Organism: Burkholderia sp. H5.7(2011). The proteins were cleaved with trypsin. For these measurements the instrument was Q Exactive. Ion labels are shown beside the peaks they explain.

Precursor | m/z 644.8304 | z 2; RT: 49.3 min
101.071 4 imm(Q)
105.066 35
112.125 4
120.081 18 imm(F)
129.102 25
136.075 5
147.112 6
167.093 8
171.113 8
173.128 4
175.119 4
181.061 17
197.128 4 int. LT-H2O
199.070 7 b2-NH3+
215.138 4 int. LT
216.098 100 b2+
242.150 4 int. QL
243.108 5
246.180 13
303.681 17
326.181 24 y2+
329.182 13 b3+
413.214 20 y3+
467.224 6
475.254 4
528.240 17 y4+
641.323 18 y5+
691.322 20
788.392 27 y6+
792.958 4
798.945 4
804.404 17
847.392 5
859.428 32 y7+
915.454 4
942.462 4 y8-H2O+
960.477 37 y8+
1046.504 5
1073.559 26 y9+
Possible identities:
- SQLTAFLDSH[Carbamidomethyl]L | 75%